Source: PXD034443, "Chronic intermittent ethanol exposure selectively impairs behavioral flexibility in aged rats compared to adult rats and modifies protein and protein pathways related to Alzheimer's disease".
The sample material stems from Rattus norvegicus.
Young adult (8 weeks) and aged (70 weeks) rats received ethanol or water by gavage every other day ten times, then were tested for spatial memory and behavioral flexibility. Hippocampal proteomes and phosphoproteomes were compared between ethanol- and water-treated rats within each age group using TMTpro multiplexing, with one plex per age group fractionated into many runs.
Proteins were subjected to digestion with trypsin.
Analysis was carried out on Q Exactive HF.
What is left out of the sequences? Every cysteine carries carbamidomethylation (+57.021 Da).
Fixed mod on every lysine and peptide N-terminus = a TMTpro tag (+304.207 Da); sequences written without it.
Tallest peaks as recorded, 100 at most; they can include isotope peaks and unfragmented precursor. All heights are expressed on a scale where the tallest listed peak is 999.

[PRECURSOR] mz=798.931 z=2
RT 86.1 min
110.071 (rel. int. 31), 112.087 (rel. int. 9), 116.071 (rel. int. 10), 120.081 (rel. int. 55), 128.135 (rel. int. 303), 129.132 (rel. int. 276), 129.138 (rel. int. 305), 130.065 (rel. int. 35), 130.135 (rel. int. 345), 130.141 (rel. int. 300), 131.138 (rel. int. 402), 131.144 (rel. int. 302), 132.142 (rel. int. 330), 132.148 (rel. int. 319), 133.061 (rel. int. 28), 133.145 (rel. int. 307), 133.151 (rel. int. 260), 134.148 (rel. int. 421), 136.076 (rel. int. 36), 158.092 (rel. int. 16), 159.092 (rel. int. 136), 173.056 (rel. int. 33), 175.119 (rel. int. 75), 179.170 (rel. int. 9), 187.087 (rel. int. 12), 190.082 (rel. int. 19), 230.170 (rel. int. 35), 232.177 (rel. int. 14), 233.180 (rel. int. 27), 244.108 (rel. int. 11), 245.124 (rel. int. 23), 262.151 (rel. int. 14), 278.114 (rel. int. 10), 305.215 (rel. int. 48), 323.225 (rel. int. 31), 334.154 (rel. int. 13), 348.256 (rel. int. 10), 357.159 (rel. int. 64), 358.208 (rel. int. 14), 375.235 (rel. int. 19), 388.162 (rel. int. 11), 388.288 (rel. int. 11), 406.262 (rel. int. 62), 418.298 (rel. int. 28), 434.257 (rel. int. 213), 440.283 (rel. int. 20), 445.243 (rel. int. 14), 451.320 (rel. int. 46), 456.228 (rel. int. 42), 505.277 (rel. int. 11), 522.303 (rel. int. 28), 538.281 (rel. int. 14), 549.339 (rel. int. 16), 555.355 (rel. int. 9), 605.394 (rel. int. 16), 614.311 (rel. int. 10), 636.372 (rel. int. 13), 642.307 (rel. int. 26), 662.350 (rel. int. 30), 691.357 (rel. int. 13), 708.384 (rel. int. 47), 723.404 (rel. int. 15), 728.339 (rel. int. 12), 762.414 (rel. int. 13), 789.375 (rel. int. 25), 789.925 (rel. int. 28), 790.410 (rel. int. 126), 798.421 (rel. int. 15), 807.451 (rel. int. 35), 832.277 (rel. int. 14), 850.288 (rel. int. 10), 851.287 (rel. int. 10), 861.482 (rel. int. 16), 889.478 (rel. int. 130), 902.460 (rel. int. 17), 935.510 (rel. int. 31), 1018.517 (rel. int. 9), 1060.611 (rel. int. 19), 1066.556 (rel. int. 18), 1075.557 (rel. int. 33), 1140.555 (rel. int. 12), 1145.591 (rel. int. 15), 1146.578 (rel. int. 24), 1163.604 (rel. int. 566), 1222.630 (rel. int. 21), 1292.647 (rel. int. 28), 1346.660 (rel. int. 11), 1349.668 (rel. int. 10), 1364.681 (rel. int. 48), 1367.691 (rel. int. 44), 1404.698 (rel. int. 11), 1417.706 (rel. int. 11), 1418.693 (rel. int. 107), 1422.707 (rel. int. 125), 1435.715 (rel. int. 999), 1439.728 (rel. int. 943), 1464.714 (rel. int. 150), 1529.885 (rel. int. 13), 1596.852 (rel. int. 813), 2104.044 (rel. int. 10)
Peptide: EPMQVWFLSR
Assignment confidence: near certain
Other possibilities: none
PTMs: only the fixed ones
Formula: C68[13C]7H114N16[15N]2O18S
Intensity explained: 68%
Bond coverage: 9 of 9
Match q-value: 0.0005
Taxon: Rattus norvegicus
Observed mass: 1595.847 Da
Fragment matches:
  175.119 y1+
  262.151 y2+
  375.235 y3+
  522.303 y4+
  708.384 y5+
  807.451 y6+
  935.510 y7+
  1066.556 y8+
  1163.604 y9+
  434.257 b1+
  662.350 b3+
  790.410 b4+
  889.478 b5+
  1075.557 b6+
  1222.630 b7+
  158.092 y1-NH3+
  245.124 y2-NH3+
  358.208 y3-NH3+
  505.277 y4-NH3+
  691.357 y5-NH3+
  1145.591 y9-H2O+
  1146.578 y9-NH3+
  406.262 a1+
  762.414 a4+
  861.482 a5+
  789.925 p-H2O++
  1596.852 p+
  357.159 int. PMQ
  456.228 int. PMQV
  642.307 int. PMQVW
  789.375 int. PMQVWF
  112.087 immonium R-NH3
  120.081 immonium F
  159.092 immonium W
  305.215 cleaved tag
  128.135 reporter ion
  129.132 reporter ion
  129.138 reporter ion
  130.135 reporter ion
  130.141 reporter ion
  131.138 reporter ion
  131.144 reporter ion
  132.142 reporter ion
  132.148 reporter ion
  133.145 reporter ion
  133.151 reporter ion
  134.148 reporter ion